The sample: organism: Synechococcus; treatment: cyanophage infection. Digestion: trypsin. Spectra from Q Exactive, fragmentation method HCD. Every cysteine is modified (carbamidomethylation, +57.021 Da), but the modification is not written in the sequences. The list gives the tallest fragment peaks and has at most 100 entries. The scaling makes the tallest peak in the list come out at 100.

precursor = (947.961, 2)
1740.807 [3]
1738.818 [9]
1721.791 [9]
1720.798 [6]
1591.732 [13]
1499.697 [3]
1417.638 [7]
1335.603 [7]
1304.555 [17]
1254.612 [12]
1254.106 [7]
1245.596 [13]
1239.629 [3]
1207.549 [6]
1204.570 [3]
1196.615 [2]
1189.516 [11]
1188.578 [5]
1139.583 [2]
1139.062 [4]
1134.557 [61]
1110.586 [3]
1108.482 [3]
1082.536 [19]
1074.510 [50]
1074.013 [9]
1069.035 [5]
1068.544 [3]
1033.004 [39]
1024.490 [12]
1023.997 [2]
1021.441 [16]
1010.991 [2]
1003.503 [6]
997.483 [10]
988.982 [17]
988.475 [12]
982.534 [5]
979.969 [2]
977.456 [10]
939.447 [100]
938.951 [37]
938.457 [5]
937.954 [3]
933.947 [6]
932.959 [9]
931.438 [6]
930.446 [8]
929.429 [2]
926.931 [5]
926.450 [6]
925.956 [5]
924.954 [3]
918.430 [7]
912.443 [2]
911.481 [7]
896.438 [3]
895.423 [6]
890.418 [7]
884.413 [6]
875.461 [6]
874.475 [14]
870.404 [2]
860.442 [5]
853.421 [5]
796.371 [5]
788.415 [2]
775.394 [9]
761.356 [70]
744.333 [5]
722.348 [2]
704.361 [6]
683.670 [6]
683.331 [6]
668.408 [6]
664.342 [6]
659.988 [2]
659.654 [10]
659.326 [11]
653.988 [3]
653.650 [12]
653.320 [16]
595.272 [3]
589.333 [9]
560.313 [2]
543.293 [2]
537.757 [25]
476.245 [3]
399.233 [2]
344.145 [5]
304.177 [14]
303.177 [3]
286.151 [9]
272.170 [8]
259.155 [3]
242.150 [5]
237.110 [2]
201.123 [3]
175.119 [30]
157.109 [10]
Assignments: 175.119 y1; 303.177 y2; 560.313 y5; 874.475 y8; 1003.503 y9; 1134.557 y10; 1591.732 y15; 796.371 y15^2; 1738.818 y16; 304.177 b2; 761.356 b7; 1021.441 b9; 1108.482 b10; 1207.549 b11; 1335.603 b12; 1720.798 b16; 157.109 y1-18; 286.151 y2-17; 399.233 y3-17; 543.293 y5-17; 1721.791 y16-17; 744.333 b7-17; 1189.516 b11-18; 595.272 b11-18^2; 938.951 p-18^2; 939.447 p-17^2; 201.123 internal SI; 242.150 internal IQ
Peptide call: RFPSASDMESVQGSIQR - confident, 99%
Elemental formula: C78H127N25O28S
Cleavages seen: 10 of 16
Specificity: one end was not made by the enzyme